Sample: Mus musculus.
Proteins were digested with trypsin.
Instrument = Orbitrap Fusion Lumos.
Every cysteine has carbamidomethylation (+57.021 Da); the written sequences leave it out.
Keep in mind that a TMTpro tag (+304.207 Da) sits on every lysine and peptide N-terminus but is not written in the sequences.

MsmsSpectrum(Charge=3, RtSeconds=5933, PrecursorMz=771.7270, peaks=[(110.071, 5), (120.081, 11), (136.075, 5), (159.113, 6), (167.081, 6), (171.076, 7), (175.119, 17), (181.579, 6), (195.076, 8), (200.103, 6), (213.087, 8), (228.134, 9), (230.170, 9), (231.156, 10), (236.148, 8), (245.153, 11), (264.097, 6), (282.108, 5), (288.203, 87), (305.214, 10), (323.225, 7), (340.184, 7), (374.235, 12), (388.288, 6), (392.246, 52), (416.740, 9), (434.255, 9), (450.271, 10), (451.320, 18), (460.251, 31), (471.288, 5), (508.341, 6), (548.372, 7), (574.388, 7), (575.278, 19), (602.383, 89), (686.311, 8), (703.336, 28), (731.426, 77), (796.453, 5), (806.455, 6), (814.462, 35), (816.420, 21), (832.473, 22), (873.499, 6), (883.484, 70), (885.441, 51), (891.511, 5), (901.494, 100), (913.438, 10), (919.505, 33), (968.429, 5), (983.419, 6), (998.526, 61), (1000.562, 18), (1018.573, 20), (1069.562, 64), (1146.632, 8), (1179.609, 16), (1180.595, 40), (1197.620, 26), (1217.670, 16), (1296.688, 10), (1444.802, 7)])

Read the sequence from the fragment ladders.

Precursor neutral mass is 2312.159 Da (m/z 771.7270, charge state 3+).

y series | from C-terminus | start H2O + H+ (19.018):
y1 175.119: +156.101 = R
y2 288.203: +113.084 = L/I
y4 460.251: +172.048 = possibly D + G
y5 575.278: +115.027 = D
y6 703.336: +128.058 = Q
y7 816.420: +113.084 = L/I
y8 983.419: +166.999 = S(+79.97)
Delta mass, final y ion to intact peptide (MH+): 1329.75 = residues not identified by this step

b series, reading in from the N-terminus, initial value a proton (1.007):
b1 392.246: +391.239 = S with the terminal +304.21
b3 602.383: +210.137 = possibly L/I + P
b4 731.426: +129.043 = E
b5 832.473: +101.047 = T
b6 919.505: +87.032 = S
b7 1018.573: +99.068 = V
b8 1146.632: +128.059 = Q
b9 1217.670: +71.038 = A

Between the cleavages of b 1217.670 and y 983.419, by the precursor mass: 113.08 = L/I

That gives S[gap 210.137]ETSVQALS[+79.9663]LQD[gap 172.048]LR; these steps do not settle the rest. L is written for L/I.

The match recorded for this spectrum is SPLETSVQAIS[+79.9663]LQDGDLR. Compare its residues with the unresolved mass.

210.137 = PL (calculated 210.137)
172.048 = GD (calculated 172.048)
Peptide mass: 2312.159 Da (calculated).

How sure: 0.99
Assignments: 175.119 [y1 +R]; 288.203 [y2 +L]; 460.251 [y4 +GD]; 575.278 [y5 +D]; 703.336 [y6 +Q]; 816.420 [y7 +L]; 983.419 [y8 +S[+79.9663]]; 392.246 [b1 +S]; 602.383 [b3 +PL]; 731.426 [b4 +E]; 832.473 [b5 +T]; 919.505 [b6 +S]; 1018.573 [b7 +V]; 1146.632 [b8 +Q]; 1217.670 [b9 +A]; 686.311 [y6-17]; 885.441 [y8-98]; 998.526 [y9-98]; 1069.562 [y10-98]; 1197.620 [y11-98]; 1296.688 [y12-98]; 471.288 [b2-18]; 814.462 [b5-18]; 901.494 [b6-18]; 1000.562 [b7-18]; 574.388 [a3]; 891.511 [a6]; 200.103 [QA internal]; 228.134 [VQ internal]; 340.184 [PLE internal]; 305.214 [whole tag]